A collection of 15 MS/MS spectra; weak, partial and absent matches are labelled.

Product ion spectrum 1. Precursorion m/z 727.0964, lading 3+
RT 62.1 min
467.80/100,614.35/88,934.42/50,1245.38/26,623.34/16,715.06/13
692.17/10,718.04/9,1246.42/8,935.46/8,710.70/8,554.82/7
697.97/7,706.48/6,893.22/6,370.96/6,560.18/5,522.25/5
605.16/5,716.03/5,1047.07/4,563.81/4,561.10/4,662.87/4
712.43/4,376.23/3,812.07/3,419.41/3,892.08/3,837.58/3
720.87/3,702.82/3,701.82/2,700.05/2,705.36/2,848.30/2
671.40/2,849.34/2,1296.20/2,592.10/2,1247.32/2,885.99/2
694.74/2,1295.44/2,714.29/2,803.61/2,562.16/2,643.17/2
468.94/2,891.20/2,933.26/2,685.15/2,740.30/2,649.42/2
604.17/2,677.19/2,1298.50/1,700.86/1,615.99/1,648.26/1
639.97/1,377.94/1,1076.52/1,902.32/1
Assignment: (+229.16)-VTSTNPLTTTPPPPVAK(+229.16)
How sure: 90%
Other contenders: none
Monoisotopic mass: 2178.2666 Da; Precursor mass error: +0.4 ppm
Fragment ions: {"y1+ +K(+229.16)": 376.23, "y5++": 370.96, "y6+ +P": 837.58, "y6++": 419.41, "y7+ +P": 934.42, "y7++": 467.80, "b8++": 522.25, "b10++ +TT": 623.34, "b9-H2O++": 563.81, "b10-H2O++": 614.35, "b11-H2O++": 662.87, "y7+ M+1": 935.46}

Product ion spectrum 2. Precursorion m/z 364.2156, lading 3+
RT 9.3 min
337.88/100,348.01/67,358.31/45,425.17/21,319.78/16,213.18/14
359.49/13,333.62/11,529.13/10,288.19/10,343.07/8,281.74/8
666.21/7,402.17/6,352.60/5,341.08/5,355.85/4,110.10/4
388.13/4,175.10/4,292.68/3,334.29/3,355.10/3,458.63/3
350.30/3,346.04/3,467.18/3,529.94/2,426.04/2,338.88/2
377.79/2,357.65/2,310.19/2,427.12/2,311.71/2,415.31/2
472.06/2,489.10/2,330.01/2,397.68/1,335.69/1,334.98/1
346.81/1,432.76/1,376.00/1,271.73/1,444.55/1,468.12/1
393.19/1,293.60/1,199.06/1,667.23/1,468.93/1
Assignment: (+229.16)-EIGHHLR
How sure: 99%
Other contenders: none
Monoisotopic mass: 1089.6246 Da; Precursor mass error: +0.3 ppm
Fragment ions: {"y1+ +R": 175.10, "y2+ +L": 288.19, "y3+ +H": 425.17, "y3++": 213.18, "y4++ +H": 281.74, "y5++ +G": 310.19, "b3+ +(+229.16)-EIG": 529.13, "b4+ +H": 666.21, "b4++": 333.62, "b5++ +H": 402.17, "b6++ +L": 458.63, "prec-H2O+++": 358.31, "imm(H)": 110.10, "y3+ M+1": 426.04, "b3+ M+1": 529.94, "b4+ M+1": 667.23}

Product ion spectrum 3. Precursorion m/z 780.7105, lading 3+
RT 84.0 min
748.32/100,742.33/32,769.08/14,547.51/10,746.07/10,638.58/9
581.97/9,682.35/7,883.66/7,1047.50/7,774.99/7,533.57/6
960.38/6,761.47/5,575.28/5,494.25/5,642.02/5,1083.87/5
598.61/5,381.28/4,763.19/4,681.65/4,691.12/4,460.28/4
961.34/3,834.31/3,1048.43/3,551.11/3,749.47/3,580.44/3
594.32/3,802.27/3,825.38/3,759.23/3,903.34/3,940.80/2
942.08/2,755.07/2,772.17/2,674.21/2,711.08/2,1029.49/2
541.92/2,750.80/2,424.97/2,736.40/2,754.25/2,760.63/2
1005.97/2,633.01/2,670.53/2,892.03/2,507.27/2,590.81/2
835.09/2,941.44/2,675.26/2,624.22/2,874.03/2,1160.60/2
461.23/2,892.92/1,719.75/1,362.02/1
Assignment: (+229.16)-NLHQS(+79.97)GFSLSGTQVDEGVR
How sure: 55%
Other contenders: (+229.16)-NLHQSGFS(+79.97)LSGTQVDEGVR (prob. 45%)
Fragment ions for the first candidate: {"y4+": 460.28, "y5+ +D": 575.28, "y6+ +V": 674.21, "y7+ +Q": 802.27, "y8+ +T": 903.34, "y9+ +G": 960.38, "y10+ +S": 1047.50, "y11+ +L": 1160.60, "b3+ +(+229.16)-NLH": 594.32, "b7++": 547.51, "b14++": 883.66, "b6-H3PO4++": 424.97, "b8-H3PO4++": 541.92, "b8-H2O++": 581.97, "b9-H3PO4++": 598.61, "b9-H2O++": 638.58, "b10-H3PO4++": 642.02, "prec-H3PO4+++": 748.32, "y4+ M+1": 461.23, "y9+ M+1": 961.34, "y10+ M+1": 1048.43}

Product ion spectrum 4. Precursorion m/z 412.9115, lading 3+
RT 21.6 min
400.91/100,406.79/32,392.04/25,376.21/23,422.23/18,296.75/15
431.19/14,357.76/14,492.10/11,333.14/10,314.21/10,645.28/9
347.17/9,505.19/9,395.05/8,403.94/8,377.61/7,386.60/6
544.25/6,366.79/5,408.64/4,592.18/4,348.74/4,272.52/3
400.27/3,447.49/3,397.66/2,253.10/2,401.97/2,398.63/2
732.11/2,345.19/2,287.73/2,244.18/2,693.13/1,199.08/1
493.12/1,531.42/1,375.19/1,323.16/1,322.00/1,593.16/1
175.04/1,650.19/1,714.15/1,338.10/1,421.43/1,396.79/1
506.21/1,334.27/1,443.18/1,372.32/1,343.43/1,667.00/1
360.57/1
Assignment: (+229.16)-NVTTSEK(+229.16)
How sure: 99%
Other contenders: none
Monoisotopic mass: 1235.7127 Da; Precursor mass error: -0.0 ppm
Fragment ions: {"y1+ +K(+229.16)": 376.21, "y2+ +E": 505.19, "y3+ +S": 592.18, "y3++": 296.75, "y4++ +T": 347.17, "y5++ +T": 397.66, "b3+ +(+229.16)-NVT": 544.25, "b4+ +T": 645.28, "b5++ +S": 366.79, "b6++ +E": 431.19, "b4-H2O++": 314.21, "b5-H2O++": 357.76, "b6-H2O++": 422.23, "prec-H2O+++": 406.79, "y2+ M+1": 506.21, "y3+ M+1": 593.16}

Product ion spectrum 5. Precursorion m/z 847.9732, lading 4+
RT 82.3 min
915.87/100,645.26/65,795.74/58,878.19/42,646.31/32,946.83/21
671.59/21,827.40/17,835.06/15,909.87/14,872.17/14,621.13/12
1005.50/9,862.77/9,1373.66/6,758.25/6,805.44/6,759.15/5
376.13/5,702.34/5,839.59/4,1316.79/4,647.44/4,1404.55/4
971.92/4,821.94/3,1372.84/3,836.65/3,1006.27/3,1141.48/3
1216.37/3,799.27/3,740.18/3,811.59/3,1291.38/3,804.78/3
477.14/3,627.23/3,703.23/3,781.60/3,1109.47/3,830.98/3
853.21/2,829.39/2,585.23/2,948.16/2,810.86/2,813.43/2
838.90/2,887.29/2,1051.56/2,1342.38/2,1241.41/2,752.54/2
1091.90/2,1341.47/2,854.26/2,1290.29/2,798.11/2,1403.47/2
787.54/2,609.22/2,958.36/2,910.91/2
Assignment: (+229.16)-AELVVIEDAATPREPAPLNGSAAELPATK(+229.16)
How sure: 90%
Other contenders: none
Monoisotopic mass: 3387.8655 Da; Precursor mass error: -0.5 ppm
Fragment ions: {"y1+ +K(+229.16)": 376.13, "y2+ +T": 477.14, "y4+ +PA": 645.26, "y5+ +L": 758.25, "y6+ +E": 887.29, "b10++": 621.13, "b11++ +T": 671.59, "b14++ +PRE": 862.77, "b16++ +PA": 946.83, "b18++ +PL": 1051.56, "b25++": 1372.84, "y4-H2O+": 627.23, "y4+ M+1": 646.31}

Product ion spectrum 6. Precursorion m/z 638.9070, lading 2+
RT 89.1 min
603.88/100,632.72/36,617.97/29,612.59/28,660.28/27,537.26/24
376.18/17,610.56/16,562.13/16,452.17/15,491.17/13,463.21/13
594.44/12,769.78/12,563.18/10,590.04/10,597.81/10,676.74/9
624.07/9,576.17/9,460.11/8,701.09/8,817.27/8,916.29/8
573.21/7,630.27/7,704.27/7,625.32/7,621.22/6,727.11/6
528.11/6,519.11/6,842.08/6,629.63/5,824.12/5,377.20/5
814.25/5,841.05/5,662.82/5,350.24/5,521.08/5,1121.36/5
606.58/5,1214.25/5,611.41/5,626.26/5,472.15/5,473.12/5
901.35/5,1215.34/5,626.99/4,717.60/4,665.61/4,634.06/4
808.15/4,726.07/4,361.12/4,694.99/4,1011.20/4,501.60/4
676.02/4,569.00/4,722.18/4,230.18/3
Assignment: (+229.16)-MVLQLSK(+229.16)
How sure: 90%
Other contenders: none
Monoisotopic mass: 1275.7990 Da; Precursor mass error: +0.3 ppm
Fragment ions: {"y1+ +K(+229.16)": 376.18, "y2+ +S": 463.21, "y3+ +L": 576.17, "y4+ +Q": 704.27, "y5+ +L": 817.27, "y6+ +V": 916.29, "b1+ +(+229.16)-M": 361.12, "b2+ +V": 460.11, "b3+ +L": 573.21, "b5+ +QL": 814.25, "b6+ +S": 901.35, "y1+ M+1": 377.20}

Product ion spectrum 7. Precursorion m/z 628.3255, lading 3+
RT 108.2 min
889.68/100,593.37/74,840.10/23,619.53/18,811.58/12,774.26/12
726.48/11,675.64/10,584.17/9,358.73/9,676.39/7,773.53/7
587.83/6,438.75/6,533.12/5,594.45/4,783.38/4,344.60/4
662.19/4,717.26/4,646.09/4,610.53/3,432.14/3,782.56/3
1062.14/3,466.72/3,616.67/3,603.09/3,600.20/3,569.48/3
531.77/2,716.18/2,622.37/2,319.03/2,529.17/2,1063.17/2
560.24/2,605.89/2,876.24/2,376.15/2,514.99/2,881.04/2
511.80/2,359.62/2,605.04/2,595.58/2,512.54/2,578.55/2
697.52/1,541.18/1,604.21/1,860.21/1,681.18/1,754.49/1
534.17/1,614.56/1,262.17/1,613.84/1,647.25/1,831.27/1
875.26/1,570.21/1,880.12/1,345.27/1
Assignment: (+229.16)-VC(+57.02)NIC(+57.02)FDVLTLGGVS
How sure: 90%
Other contenders: none
Monoisotopic mass: 1881.9531 Da; Precursor mass error: +0.8 ppm
Fragment ions: {"y4+": 319.03, "y5+ +L": 432.14, "y6+ +T": 533.12, "y7+ +L": 646.09, "b3+ +(+229.16)-VC(+57.02)N": 603.09, "b4+ +I": 716.18, "b4++": 358.73, "b8++": 619.53, "b9++ +L": 675.64, "b10++ +T": 726.48, "b12++ +LG": 811.58, "b13++ +G": 840.10, "b14++ +V": 889.68, "b10-H2O++": 717.26, "b11-H2O++ or b11-NH3++": 774.26, "prec-H2O+++": 622.37, "y6+ M+1": 534.17, "b3+ M+1": 604.21, "y7+ M+1": 647.25}

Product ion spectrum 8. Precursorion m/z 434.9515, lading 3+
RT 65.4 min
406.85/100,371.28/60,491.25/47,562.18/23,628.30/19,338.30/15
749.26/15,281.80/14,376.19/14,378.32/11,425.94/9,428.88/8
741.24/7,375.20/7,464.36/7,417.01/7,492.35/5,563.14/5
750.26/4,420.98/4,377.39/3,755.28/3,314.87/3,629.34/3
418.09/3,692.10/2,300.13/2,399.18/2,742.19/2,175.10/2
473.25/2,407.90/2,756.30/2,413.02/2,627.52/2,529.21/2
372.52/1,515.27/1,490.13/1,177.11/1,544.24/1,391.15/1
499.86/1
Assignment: (+229.16)-TLAILADK(+229.16)
How sure: 99%
Other contenders: none
Monoisotopic mass: 1301.8324 Da; Precursor mass error: +0.2 ppm
Fragment ions: {"y1+ +K(+229.16)": 376.19, "y2+ +D": 491.25, "y3+ +A": 562.18, "y3++": 281.80, "y4++ +L": 338.30, "b3+ +(+229.16)-TLA": 515.27, "b4+ +I": 628.30, "b5++ +L": 371.28, "b6++ +A": 406.85, "b7++ +D": 464.36, "y2+ M+1": 492.35, "y3+ M+1": 563.14, "b4+ M+1": 629.34}

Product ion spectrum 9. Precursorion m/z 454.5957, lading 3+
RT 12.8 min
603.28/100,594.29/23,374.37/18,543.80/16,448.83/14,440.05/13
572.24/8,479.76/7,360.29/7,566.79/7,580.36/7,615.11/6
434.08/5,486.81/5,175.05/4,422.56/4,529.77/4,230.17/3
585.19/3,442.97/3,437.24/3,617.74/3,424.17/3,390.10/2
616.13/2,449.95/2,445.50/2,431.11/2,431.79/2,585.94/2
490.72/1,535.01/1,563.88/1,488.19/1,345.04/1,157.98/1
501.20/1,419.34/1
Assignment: (+229.16)-C(+57.02)K(+229.16)PNQTR
How sure: 99%
Other contenders: none
Monoisotopic mass: 1360.7651 Da; Precursor mass error: +0.1 ppm
Fragment ions: {"y1+ +R": 175.05, "y5+": 615.11, "y6++ +K(+229.16)": 486.81, "b1+ +(+229.16)-C(+57.02)": 390.10, "b2++ +K(+229.16)": 374.37, "b4++ +PN": 479.76, "b5++ +Q": 543.80, "b6++ +T": 594.29, "prec-H2O+++": 448.83, "y5+ M+1": 616.13}

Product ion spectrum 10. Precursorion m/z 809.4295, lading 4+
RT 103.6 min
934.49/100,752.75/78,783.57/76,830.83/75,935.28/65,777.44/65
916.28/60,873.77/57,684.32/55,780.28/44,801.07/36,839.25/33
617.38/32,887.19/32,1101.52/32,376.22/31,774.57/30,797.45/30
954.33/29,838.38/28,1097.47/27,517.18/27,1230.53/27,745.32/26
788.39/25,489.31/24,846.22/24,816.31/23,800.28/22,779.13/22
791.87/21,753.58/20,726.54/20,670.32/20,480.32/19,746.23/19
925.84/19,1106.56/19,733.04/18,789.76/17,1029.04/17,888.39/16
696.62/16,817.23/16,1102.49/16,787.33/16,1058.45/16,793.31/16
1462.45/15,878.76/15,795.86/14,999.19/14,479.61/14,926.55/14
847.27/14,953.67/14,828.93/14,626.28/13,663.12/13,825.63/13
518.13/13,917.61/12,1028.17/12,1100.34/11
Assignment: (+229.16)-EC(+57.02)TLLPDTAHPDAAFQLTHAAQQLK(+229.16)
How sure: 99%
Other contenders: none
Monoisotopic mass: 3233.6909 Da; Precursor mass error: -0.6 ppm
Fragment ions: {"y1+ +K(+229.16)": 376.22, "y2+ +L": 489.31, "y3+ +Q": 617.38, "y4+ +Q": 745.32, "y5+ +A": 816.31, "y12++": 793.31, "y15++ +PDA": 934.49, "y18+++ +TAH": 726.54, "b7+": 1058.45, "b9+ +TA": 1230.53, "b11++ +HP": 733.04, "b16++": 999.19, "b19+++ +LTH": 783.57, "b21+++ +AA": 830.83, "b22+++ +Q": 873.77, "b23+++ +Q": 916.28, "b10++ or y10++": 684.32, "y13++ or y21-H2O+++": 828.93}

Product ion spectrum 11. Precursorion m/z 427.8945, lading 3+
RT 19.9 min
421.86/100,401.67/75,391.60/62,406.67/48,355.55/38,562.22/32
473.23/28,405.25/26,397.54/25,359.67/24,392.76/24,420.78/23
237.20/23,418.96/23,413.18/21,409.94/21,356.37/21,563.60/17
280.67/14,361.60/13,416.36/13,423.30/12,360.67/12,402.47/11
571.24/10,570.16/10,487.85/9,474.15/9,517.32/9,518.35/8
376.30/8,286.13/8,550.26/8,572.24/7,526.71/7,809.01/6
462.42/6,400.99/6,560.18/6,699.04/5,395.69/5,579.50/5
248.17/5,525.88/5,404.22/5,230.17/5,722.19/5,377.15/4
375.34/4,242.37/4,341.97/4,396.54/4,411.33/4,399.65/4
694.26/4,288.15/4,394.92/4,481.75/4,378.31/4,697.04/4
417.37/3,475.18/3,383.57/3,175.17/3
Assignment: (+229.16)-C(+57.02)TAC(+57.02)SPK(+229.16)
How sure: 95%
Other contenders: none
Monoisotopic mass: 1280.6623 Da; Precursor mass error: -0.5 ppm
Fragment ions: {"y1+ +K(+229.16)": 376.30, "y2+ +P": 473.23, "y3++ +S": 280.67, "b3+ +(+229.16)-C(+57.02)TA": 562.22, "b4+ +C(+57.02)": 722.19, "b4++": 361.60, "b5++ +S": 405.25, "prec-H2O+++": 421.86, "y2+ M+1": 474.15}

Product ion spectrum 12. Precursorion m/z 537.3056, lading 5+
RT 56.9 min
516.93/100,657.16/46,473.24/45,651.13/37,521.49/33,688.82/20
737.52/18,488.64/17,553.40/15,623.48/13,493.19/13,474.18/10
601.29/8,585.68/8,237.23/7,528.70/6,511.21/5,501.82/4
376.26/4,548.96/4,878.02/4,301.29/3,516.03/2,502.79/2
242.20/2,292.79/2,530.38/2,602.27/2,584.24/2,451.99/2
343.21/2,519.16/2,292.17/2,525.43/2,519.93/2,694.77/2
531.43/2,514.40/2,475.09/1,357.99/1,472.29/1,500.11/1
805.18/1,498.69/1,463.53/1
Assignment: (+229.16)-INPLHQHEDIAEGAITIQPK(+229.16)
How sure: 99%
Other contenders: none
Monoisotopic mass: 2681.4906 Da; Precursor mass error: +0.4 ppm
Fragment ions: {"y1+ +K(+229.16)": 376.26, "y2+ +P": 473.24, "y2++": 237.23, "y3+ +Q": 601.29, "y3++": 301.29, "b1+ +(+229.16)-I": 343.21, "b14++": 878.02, "b15+++ +I": 623.48, "b18+++ +TIQ": 737.52, "b17-H2O+++": 688.82, "b16+++ or b9++": 657.16, "y2+ M+1": 474.18, "y3+ M+1": 602.27}

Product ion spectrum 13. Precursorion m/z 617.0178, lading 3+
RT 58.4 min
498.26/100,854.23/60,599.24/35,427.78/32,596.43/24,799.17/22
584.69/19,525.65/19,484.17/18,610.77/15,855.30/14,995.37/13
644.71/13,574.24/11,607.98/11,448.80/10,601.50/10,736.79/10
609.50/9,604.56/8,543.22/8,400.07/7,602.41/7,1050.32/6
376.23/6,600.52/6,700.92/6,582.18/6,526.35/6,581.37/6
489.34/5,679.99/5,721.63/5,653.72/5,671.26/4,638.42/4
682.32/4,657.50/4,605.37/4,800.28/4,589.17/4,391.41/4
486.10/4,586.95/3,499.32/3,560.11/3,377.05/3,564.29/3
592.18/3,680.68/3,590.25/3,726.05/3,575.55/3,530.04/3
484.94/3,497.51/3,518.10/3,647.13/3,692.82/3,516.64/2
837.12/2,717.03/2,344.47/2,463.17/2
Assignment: (+229.16)-EQSPQPVPTLGPLTR
How sure: 98%
Other contenders: none
Monoisotopic mass: 1848.0308 Da; Precursor mass error: +0.4 ppm
Fragment ions: {"y4+": 486.10, "y5+ +G": 543.22, "y8+ +PTL": 854.23, "y8++": 427.78, "y10+ +PV": 1050.32, "y10++": 525.65, "b3+ +(+229.16)-EQS": 574.24, "b4+ +P": 671.26, "b5+ +Q": 799.17, "b6++ +P": 448.80, "b7+ +V": 995.37, "b7++": 498.26, "y14-H2O++": 736.79, "b10-H2O++": 644.71, "b5+ M+1": 800.28, "y8+ M+1": 855.30}

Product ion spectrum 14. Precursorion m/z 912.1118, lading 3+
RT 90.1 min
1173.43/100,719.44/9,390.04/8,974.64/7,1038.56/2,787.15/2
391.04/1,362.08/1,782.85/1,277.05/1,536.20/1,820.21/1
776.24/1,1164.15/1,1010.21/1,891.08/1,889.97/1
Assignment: (+42.01)-AYIPDGGAPTAGAIPLGSQC(+57.02)C(+57.02)VC(+57.02)K(+229.16)
How sure: 90%
Other contenders: none
Monoisotopic mass: 2733.3127 Da; Precursor mass error: +0.3 ppm
Fragment ions: {"y10++": 719.44, "y16++": 974.64, "y21++": 1173.43, "b2+ +(+42.01)-AY": 277.05, "b3+ +I": 390.04, "b3+ M+1": 391.04}

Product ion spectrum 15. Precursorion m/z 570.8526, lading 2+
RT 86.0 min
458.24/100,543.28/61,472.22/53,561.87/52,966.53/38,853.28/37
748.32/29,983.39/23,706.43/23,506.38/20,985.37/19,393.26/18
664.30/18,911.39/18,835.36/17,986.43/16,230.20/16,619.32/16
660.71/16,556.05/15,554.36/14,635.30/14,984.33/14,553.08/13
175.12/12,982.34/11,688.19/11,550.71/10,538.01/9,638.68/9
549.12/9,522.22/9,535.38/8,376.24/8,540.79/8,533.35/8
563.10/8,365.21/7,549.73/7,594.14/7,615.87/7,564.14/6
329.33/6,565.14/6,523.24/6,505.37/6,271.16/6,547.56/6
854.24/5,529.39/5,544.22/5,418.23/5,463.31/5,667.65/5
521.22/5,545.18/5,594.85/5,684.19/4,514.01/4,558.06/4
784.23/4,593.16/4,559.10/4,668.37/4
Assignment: (+229.16)-YILSFLR
How sure: 99%
Other contenders: none
Monoisotopic mass: 1139.6906 Da; Precursor mass error: +0.1 ppm
Fragment ions: {"y1+ +R": 175.12, "y4+ +SFL": 522.22, "y5+ +L": 635.30, "y6+ +I": 748.32, "b1+ +(+229.16)-Y": 393.26, "b2+ +I": 506.38, "b3+ +L": 619.32, "b4+ +S": 706.43, "b5+ +F": 853.28, "b6+ +L": 966.53, "y2-NH3+": 271.16, "y3-NH3+": 418.23, "b5-H2O+": 835.36, "a1+": 365.21, "prec-H2O++": 561.87, "b5+ M+1": 854.24}

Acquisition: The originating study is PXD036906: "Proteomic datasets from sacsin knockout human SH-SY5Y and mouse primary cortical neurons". This one is from Mus musculus. The study asks how loss of sacsin, the protein mutated in the inherited cerebellar ataxia ARSACS, causes cellular deficits. Sacsin knockout and wild type human SH-SY5Y cells and mouse primary cortical neurons were profiled by proteome, phosphoproteome, kinome and surfaceome analyses. The single run here is a TMT-multiplexed primary neuron proteome search result that combines both genotypes. Peptides were produced with trypsin as the protease. MS/MS fragmentation: CID. The fragment scans are low resolution (about ±0.5 m/z).